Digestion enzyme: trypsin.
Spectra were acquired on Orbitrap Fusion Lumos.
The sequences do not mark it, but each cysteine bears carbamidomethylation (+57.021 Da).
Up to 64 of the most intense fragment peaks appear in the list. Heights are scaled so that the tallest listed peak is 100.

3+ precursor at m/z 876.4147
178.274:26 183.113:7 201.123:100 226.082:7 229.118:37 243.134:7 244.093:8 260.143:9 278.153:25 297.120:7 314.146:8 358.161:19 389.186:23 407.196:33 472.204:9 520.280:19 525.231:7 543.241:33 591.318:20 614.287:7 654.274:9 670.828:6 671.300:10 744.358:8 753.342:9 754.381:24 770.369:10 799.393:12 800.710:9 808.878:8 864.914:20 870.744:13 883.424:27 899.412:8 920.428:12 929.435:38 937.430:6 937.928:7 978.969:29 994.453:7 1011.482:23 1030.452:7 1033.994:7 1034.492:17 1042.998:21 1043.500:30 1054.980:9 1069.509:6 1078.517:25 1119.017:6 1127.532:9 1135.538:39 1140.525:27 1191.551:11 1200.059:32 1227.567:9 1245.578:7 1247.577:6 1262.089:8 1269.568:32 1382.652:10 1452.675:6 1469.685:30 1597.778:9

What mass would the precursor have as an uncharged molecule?
Neutral mass = 3 × (m/z − 1.00728) = 2626.222 Da.

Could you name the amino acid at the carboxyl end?
Residue: lysine (K).

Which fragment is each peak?
201.123 [a2], 1135.538 [y19 2+], 929.435 [y15 2+], 229.118 [b2], 543.241 [b5], 407.196 [y3], 1269.568 [y10], 1200.059 [y20 2+], 1043.500 [y17 2+ isotope], 1469.685 [y12], 978.969 [y16 2+], 883.424 [y7], 1140.525 [y9], 278.153 [y2], 1078.517 [y18 2+], 754.381 [y6], 1011.482 [y8], 389.186 [y3-H2O], 1042.998 [y17 2+], 864.914 [y14 2+], 591.318 [y5], 520.280 [y4], 358.161 [b3], 1034.492 [y17-NH3 2+], 870.744 [parent-NH3 3+], 799.393 [y13 2+], 920.428 [y15-H2O 2+], 1191.551 [y20-NH3 2+], 770.369 [b7], 1382.652 [y11], 671.300 [b6], 1227.567 [b11-H2O], 260.143 [y2-H2O], 1597.778 [y13], 654.274 [b6-NH3], 472.204 [b4], 753.342 [b7-NH3], 314.146 [internal-NAQ], 244.093 [internal-EN], 808.878 [b14 2+], 899.412 [b8], 744.358 [b13 2+], 937.928 [b16 2+ isotope], 994.453 [y8-NH3], 226.082 [internal-EN-H2O], 1033.994 [y17-H2O 2+], 243.134 [internal-LE], 525.231 [b5-H2O], 1030.452 [b9], 1245.578 [b11], 614.287 [b11-H2O 2+], 1069.509 [y18-H2O 2+], 937.430 [b16 2+], 670.828 [b12-H2O 2+]

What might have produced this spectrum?
- DLENAQVEMKSLEEQEYAIEMK [0.99]

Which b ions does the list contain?
b2, b3, b4, b5, b6, b7, b8, b9, b11, b13, b14 and b16.